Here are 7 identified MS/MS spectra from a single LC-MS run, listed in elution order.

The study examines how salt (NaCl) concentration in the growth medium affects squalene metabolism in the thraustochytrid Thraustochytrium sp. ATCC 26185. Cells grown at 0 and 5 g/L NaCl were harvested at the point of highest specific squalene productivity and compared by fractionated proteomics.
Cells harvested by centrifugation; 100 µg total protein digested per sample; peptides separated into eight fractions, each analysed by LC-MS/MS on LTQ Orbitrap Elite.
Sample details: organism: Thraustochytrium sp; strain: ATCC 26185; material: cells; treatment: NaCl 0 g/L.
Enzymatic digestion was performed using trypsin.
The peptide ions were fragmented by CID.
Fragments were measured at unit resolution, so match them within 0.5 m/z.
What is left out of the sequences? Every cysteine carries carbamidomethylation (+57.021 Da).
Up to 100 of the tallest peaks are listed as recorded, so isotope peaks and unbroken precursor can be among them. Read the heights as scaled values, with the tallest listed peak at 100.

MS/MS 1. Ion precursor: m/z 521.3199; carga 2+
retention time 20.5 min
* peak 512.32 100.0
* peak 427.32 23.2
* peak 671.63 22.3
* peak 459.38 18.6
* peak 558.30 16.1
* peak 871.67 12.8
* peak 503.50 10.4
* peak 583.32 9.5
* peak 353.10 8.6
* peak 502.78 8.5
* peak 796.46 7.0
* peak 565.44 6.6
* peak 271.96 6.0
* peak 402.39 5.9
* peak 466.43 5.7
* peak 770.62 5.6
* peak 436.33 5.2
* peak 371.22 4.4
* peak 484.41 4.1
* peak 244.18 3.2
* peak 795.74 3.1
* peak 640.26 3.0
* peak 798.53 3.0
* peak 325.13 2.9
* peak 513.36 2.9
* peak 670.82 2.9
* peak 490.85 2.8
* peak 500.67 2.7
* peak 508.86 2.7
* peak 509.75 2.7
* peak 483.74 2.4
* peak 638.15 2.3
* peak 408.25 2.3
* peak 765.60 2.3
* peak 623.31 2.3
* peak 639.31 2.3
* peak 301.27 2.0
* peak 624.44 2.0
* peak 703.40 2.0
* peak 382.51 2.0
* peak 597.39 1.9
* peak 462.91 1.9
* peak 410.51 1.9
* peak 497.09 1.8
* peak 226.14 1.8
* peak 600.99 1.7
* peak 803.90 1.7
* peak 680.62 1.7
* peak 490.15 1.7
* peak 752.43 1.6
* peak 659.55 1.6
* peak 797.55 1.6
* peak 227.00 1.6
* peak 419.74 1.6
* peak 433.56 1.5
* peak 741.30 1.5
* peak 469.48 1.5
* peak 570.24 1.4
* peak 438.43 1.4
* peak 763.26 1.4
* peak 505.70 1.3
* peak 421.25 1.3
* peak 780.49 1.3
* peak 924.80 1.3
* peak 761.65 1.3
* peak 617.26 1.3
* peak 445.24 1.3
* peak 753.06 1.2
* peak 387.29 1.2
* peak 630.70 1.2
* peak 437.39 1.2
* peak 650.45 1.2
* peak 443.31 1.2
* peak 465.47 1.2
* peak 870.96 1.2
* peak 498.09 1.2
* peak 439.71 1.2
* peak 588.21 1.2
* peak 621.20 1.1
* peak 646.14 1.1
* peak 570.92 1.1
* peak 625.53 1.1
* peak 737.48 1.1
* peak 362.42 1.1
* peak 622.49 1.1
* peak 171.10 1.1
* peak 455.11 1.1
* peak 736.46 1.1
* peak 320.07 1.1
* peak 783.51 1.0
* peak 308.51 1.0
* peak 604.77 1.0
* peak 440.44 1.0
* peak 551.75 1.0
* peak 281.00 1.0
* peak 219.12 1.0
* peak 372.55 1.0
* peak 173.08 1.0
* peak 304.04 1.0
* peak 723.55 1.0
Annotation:
| m/z | ion |
|---|---|
| 301.27 | y3 |
| 402.39 | y4 |
| 459.38 | y5 |
| 558.30 | y6 |
| 671.63 | y7 |
| 871.67 | y9 |
| 436.33 | y9^2+ |
| 371.22 | b4 |
| 484.41 | b5 |
| 583.32 | b6 |
| 640.26 | b7 |
| 798.53 | b9 |
| 427.32 | y9-H2O^2+ |
| 353.10 | b4-H2O |
| 466.43 | b5-H2O |
| 565.44 | b6-H2O |
| 512.32 | p-H2O^2+ |
ID: VATVIVGTGPK (prob. 99%)

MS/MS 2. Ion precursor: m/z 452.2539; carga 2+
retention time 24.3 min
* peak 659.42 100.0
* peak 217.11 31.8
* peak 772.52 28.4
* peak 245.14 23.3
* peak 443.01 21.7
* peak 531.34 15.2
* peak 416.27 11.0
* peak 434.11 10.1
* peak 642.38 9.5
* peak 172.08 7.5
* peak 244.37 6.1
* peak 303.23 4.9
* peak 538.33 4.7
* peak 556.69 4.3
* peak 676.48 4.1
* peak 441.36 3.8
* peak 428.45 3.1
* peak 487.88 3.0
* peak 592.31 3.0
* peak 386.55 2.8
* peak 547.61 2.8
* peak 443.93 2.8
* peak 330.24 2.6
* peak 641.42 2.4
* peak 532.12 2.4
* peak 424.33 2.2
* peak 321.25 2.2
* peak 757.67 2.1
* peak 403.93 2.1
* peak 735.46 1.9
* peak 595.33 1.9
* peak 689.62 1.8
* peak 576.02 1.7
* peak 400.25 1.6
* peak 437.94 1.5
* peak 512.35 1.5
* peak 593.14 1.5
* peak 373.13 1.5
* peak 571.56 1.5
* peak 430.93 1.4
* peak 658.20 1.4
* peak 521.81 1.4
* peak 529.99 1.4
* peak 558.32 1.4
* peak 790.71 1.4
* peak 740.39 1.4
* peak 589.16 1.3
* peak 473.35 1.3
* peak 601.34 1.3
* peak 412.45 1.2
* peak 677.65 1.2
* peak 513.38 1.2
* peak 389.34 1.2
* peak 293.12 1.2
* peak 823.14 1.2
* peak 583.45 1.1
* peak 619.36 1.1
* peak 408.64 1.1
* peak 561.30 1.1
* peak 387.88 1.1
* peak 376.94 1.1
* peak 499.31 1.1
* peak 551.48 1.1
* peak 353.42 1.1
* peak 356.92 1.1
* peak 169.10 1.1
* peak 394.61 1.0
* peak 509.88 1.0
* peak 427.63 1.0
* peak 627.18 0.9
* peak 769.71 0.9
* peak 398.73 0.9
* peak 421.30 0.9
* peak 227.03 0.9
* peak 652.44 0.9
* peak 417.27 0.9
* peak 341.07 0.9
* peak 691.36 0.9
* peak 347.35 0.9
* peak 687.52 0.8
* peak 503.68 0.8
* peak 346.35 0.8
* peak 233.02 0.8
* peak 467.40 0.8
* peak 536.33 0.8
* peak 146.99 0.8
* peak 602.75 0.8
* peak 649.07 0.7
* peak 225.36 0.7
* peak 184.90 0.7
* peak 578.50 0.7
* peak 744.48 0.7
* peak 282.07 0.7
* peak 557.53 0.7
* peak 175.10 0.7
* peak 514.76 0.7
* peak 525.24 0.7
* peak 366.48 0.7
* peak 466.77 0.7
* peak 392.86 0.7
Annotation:
| m/z | ion |
|---|---|
| 303.23 | y3 |
| 416.27 | y4 |
| 531.34 | y5 |
| 659.42 | y6 |
| 330.24 | y6^2+ |
| 772.52 | y7 |
| 245.14 | b2 |
| 642.38 | y6-NH3 |
| 321.25 | y6-H2O^2+ |
| 217.11 | a2 |
| 443.01 | p-H2O^2+ |
| 417.27 | y4 iso1 |
ID: MIQDLGVK (prob. 99%)

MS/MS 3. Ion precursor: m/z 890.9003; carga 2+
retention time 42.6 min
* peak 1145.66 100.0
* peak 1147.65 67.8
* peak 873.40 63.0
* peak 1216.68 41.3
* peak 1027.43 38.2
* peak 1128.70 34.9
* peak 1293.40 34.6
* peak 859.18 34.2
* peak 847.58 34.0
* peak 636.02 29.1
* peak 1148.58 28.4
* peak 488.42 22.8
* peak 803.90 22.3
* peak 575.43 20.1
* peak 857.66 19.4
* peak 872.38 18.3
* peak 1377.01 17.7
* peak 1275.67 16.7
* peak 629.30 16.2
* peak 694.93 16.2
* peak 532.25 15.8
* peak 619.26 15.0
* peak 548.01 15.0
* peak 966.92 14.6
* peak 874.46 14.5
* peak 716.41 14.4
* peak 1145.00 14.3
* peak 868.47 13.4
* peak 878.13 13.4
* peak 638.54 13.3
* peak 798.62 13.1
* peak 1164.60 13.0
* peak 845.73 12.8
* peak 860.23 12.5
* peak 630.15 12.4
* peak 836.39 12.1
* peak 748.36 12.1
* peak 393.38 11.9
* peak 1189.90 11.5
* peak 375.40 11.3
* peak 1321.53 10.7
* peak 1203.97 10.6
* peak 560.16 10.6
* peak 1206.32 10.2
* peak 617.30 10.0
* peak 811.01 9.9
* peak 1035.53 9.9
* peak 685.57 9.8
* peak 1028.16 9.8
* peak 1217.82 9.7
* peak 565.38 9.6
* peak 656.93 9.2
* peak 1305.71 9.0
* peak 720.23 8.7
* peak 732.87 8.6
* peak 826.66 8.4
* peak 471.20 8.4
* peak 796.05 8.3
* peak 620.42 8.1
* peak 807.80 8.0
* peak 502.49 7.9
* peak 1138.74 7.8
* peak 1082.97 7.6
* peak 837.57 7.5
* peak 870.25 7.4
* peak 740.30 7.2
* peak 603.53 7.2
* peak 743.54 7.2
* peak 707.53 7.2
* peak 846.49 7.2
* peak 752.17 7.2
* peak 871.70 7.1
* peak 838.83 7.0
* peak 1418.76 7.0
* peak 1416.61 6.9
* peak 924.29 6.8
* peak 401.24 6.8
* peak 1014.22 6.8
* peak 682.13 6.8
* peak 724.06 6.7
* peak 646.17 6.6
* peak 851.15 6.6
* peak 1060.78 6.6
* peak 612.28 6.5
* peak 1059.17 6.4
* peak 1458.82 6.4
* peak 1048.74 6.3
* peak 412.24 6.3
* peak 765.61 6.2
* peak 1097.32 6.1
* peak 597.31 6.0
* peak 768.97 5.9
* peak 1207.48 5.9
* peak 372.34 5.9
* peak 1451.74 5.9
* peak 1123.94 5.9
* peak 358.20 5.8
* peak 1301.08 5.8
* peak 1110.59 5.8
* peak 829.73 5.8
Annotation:
| m/z | ion |
|---|---|
| 488.42 | y4 |
| 575.43 | y5 |
| 1048.74 | y8 |
| 1145.66 | y9 |
| 1216.68 | y10 |
| 1418.76 | y12 |
| 565.38 | b5 |
| 1293.40 | b11 |
| 619.26 | b6-NH3 |
| 716.41 | b7-NH3 |
| 1275.67 | b11-H2O |
| 868.47 | y7-NH3 or a8 |
| 620.42 | b6-NH3 iso1 |
| 1217.82 | y10 iso1 |
ID: YAQAMAPYYFSPESR (prob. 99%)

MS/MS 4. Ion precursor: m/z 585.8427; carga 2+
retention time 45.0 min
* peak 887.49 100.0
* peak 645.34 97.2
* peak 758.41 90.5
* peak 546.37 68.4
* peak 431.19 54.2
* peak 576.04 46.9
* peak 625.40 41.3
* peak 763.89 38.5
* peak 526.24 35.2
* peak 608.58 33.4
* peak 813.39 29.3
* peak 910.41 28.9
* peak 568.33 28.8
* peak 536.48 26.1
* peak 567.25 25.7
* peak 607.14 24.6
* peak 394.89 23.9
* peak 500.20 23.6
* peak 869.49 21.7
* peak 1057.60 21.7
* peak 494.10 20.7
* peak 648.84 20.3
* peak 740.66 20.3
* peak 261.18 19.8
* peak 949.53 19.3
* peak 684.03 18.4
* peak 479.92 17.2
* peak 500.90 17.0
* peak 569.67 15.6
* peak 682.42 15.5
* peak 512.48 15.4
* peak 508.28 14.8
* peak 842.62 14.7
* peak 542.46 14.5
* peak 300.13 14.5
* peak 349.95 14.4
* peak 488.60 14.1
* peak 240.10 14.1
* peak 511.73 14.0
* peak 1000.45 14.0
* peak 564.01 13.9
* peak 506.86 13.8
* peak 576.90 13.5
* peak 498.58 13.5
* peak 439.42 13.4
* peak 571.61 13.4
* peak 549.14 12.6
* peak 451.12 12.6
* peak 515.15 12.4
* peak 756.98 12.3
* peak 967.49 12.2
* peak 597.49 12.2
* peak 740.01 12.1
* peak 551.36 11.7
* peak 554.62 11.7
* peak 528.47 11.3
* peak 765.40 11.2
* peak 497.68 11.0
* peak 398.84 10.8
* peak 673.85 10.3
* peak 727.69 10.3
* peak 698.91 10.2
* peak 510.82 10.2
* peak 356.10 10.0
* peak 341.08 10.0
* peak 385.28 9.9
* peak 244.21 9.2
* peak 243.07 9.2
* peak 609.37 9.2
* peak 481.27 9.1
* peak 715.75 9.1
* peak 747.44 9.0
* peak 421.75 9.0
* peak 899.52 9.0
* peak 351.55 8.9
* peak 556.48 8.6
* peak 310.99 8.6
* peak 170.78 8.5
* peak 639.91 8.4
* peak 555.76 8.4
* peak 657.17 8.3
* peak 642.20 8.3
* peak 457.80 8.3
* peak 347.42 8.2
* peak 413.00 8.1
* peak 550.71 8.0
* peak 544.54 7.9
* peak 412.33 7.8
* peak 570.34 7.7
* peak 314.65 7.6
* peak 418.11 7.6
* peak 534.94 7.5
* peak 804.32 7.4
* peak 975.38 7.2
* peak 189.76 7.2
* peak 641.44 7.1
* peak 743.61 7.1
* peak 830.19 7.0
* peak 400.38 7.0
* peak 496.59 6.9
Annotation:
| m/z | ion |
|---|---|
| 261.18 | y3 |
| 431.19 | y5 |
| 546.37 | y6 |
| 645.34 | y7 |
| 758.41 | y8 |
| 887.49 | y9 |
| 500.90 | y10^2+ |
| 1057.60 | y11 |
| 526.24 | b5 |
| 625.40 | b6 |
| 967.49 | b10 |
| 869.49 | y9-H2O |
| 508.28 | b5-H2O |
| 949.53 | b10-H2O |
| 385.28 | a4 |
ID: LGIELVDGLGGK (prob. 99%)

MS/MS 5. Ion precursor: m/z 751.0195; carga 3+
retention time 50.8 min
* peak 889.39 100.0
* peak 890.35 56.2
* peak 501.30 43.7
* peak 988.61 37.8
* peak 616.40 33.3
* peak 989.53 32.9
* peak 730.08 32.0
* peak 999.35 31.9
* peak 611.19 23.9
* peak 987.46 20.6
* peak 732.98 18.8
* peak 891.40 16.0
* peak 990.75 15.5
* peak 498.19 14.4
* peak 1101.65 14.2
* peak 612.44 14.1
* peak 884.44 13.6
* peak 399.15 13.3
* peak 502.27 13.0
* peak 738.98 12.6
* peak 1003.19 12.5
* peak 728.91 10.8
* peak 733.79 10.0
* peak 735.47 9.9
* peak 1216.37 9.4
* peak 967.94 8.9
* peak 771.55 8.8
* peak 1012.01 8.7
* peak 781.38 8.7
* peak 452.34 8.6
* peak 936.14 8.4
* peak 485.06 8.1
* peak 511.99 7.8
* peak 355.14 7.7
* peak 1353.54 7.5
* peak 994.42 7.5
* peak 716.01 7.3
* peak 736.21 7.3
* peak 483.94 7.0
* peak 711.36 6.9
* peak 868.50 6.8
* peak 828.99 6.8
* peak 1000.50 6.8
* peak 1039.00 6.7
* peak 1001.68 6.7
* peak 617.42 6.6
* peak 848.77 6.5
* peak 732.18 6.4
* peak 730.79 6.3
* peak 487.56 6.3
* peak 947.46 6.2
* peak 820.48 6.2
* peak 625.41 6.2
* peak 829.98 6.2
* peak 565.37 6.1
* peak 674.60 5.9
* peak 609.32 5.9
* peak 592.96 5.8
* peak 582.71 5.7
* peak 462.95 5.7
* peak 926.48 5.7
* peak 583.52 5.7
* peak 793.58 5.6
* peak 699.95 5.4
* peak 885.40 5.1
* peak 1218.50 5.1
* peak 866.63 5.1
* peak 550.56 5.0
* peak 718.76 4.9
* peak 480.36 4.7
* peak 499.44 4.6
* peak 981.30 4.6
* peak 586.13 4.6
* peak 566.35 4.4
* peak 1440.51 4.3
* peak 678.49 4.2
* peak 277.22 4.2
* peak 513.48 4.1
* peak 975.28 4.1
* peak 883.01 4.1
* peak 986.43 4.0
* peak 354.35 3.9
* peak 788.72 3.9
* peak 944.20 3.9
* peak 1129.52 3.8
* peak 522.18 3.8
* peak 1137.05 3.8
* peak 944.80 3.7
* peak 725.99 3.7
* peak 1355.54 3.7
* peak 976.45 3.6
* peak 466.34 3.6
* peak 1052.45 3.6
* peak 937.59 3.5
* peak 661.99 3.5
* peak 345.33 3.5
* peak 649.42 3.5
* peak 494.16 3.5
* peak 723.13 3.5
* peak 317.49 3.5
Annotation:
| m/z | ion |
|---|---|
| 616.40 | y6 |
| 926.48 | y8 |
| 781.38 | y15^2+ |
| 1012.01 | y19^2+ |
| 967.94 | b18^2+ |
| 771.55 | b7-H2O |
| 1003.19 | y19-H2O^2+ or b19^2+ |
| 617.42 | y6 iso1 |
ID: DLYANIVM[Oxidation]SGGSTM[Oxidation]YEGLAAR (prob. 90%)

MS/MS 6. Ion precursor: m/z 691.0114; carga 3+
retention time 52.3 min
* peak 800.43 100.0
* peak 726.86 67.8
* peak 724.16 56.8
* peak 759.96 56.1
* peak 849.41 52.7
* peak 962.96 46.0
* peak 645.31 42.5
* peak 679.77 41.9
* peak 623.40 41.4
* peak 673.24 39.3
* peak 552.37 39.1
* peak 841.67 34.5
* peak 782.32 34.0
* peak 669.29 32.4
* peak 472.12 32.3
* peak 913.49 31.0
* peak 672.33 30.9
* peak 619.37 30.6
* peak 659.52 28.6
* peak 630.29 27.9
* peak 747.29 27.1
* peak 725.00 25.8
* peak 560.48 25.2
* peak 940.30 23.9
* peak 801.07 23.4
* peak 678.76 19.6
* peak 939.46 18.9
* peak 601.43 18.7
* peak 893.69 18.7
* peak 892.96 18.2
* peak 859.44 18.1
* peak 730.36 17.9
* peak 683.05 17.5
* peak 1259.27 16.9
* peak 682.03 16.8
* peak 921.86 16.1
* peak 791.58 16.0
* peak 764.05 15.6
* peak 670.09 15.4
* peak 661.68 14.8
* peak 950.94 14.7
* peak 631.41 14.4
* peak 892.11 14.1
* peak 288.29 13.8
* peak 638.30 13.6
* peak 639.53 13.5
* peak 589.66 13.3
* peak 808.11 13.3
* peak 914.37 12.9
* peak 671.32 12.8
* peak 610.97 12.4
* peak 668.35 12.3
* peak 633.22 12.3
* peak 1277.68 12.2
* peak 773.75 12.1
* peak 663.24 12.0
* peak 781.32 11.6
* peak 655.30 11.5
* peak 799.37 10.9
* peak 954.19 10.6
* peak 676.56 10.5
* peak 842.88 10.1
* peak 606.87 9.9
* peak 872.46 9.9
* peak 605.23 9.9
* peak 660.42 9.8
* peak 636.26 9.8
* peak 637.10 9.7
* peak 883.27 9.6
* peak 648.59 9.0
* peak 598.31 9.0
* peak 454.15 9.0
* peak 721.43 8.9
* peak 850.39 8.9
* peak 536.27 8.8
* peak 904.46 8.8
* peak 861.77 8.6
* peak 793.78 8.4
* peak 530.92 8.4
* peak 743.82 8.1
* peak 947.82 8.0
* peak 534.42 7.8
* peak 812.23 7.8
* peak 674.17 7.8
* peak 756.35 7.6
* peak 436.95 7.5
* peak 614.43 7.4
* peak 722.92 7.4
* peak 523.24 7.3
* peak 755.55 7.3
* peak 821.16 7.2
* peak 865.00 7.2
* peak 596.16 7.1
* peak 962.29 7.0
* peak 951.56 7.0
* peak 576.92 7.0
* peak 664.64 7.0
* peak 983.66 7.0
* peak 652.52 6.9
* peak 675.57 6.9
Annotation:
| m/z | ion |
|---|---|
| 560.48 | y5 |
| 659.52 | y6 |
| 730.36 | y7 |
| 859.44 | y8 |
| 645.31 | y13^2+ |
| 726.86 | y14^2+ |
| 800.43 | y15^2+ |
| 893.69 | y17^2+ |
| 950.94 | y18^2+ |
| 472.12 | b5 |
| 619.37 | b6 |
| 782.32 | b7 |
| 883.27 | b8 |
| 606.87 | b12^2+ |
| 756.35 | b15^2+ |
| 821.16 | b16^2+ |
| 913.49 | b18^2+ |
| 962.96 | b19^2+ |
| 601.43 | b6-H2O |
| 954.19 | b19-H2O^2+ |
| 660.42 | y6 iso1 |
ID: GLDSVFYTNSGAEAVENAVK (prob. 90%)

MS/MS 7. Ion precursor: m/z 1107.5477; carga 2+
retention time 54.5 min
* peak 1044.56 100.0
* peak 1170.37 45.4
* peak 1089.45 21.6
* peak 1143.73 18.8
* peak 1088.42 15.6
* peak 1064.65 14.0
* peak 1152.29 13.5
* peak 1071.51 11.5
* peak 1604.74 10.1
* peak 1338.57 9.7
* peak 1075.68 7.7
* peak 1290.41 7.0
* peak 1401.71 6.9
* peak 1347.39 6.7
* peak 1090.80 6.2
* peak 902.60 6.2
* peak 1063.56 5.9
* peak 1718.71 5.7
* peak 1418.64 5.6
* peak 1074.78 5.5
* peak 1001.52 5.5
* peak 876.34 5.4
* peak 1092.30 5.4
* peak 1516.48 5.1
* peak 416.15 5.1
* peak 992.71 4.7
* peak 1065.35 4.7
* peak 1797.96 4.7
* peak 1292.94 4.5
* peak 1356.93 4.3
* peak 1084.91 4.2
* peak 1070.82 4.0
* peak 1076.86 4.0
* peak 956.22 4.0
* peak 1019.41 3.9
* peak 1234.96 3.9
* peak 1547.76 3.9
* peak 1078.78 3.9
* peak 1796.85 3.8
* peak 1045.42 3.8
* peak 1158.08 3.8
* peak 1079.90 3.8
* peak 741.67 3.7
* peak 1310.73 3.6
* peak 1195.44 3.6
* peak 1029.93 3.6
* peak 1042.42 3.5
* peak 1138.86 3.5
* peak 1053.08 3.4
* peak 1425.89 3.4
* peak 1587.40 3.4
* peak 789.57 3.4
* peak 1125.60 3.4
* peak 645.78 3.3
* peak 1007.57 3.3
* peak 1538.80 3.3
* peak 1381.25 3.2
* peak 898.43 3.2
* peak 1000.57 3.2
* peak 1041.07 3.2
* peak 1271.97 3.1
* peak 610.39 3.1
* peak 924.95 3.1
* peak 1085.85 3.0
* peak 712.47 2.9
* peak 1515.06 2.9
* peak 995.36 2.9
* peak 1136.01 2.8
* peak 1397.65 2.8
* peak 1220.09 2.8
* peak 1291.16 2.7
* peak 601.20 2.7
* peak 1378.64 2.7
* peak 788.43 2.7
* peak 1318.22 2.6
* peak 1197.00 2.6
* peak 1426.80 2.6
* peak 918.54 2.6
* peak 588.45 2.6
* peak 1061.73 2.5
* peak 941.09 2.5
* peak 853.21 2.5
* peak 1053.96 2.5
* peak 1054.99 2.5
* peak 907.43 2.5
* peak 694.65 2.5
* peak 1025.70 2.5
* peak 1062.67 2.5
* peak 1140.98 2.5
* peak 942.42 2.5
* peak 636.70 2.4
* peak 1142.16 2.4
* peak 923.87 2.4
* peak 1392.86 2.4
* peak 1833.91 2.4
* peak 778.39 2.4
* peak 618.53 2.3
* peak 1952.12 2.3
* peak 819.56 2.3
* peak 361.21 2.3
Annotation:
| m/z | ion |
|---|---|
| 876.34 | y8 |
| 1044.56 | y10 |
| 1143.73 | y11 |
| 1547.76 | y14 |
| 1604.74 | y15 |
| 1071.51 | b9 |
| 1170.37 | b10 |
| 1338.57 | b12 |
| 1718.71 | b16 |
| 1833.91 | b17 |
| 1125.60 | y11-H2O |
| 1401.71 | y13-NH3 |
| 1152.29 | b10-H2O |
| 1045.42 | y10 iso1 |
ID: M[Oxidation]ADLYGEQFVPAPIAVDYAK (prob. 99%)